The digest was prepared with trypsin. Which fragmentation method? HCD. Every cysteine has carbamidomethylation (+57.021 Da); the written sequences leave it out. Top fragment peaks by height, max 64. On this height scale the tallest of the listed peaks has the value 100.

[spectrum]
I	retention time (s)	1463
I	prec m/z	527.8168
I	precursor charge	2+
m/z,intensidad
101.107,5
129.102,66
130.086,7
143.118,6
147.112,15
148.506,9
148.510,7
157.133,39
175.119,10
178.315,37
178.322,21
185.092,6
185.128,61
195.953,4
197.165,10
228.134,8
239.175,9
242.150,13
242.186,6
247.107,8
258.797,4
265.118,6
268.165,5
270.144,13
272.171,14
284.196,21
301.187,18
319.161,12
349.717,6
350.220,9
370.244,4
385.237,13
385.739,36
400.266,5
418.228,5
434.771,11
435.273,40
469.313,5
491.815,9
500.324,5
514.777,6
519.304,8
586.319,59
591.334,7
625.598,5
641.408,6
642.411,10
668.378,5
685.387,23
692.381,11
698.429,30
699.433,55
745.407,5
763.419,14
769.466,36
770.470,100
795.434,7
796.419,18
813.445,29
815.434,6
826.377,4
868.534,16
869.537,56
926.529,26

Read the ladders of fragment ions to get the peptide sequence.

The precursor has m/z 527.8168 and charge 2+, which gives a neutral mass of 1053.619 Da.

From the C-terminus, the y series, with water plus one proton (19.018) as its origin:
y1 147.112: +128.094 = K
y3 319.161: +172.049 = a gap (could be D + G, in either order)
y4 418.228: +99.067 = V
y6 586.319: +168.091 = a gap (could be A + P, in either order)
y7 685.387: +99.068 = V
y8 813.445: +128.058 = Q
y9 926.529: +113.084 = L/I
MH+ - last y ion: 128.10 = K

The b series is read from the N-terminus and starts from a proton (1.007):
b2 242.186: +241.179 = a gap (could be K + L/I, in either order)
b3 370.244: +128.058 = Q
b4 469.313: +99.069 = V

So far the sequence reads KLQV[168.091]V[172.049]K, with masses in place of the unread parts. Each L may be isoleucine.

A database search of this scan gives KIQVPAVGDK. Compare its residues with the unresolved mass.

The gap of 168.091 is PA, calculated 168.090.
The gap of 172.049 is GD, calculated 172.048.
Whole peptide: calculated 1053.618 Da, measured 1053.619.

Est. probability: 0.99
Ions assigned: 101.107 [a1] | 129.102 [y1-H2O] | 130.086 [y1-NH3] | 147.112 [y1] | 228.134 [internal-AVG] | 242.186 [b2] | 268.165 [internal-VPA] | 319.161 [y3] | 370.244 [b3] | 418.228 [y4] | 469.313 [b4] | 519.304 [parent-NH3++] | 586.319 [y6] | 685.387 [y7] | 795.434 [y8-H2O] | 796.419 [y8-NH3] | 813.445 [y8] | 926.529 [y9]
Likely also present: ALVAGLQKPR (2+, m/z 526.83): 175.119 [y1] | 185.128 [b2] | 272.171 [y2] | 284.196 [b3] | 400.266 [y3] | 641.408 [y5] | 698.429 [y6] | 769.466 [y7] | 868.534 [y8]